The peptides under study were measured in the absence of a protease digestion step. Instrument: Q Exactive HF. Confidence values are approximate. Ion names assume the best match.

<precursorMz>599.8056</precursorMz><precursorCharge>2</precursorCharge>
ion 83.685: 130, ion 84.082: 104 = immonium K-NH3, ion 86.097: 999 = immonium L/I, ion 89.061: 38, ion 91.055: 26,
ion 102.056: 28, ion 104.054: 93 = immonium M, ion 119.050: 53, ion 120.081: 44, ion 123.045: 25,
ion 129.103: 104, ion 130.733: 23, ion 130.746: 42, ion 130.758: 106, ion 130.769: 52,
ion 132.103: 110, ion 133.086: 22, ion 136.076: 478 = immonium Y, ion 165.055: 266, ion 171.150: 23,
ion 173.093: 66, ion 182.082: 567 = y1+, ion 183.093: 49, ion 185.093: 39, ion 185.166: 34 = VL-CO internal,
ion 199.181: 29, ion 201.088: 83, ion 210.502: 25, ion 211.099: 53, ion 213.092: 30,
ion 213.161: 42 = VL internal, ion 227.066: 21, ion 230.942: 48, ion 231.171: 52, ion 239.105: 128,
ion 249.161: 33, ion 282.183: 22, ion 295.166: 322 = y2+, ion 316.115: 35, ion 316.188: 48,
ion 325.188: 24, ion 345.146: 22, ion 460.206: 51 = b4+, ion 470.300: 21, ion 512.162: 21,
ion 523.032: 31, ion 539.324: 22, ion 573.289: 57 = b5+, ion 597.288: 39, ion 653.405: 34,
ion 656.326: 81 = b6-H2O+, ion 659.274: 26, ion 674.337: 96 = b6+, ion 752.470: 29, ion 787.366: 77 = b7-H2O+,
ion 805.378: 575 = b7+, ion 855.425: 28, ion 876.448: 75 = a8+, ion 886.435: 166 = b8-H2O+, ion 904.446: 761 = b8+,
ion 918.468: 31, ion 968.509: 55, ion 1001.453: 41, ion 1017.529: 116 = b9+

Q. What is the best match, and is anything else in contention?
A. KTDDLTMVLY
Probability: 0.99
Also possible: none found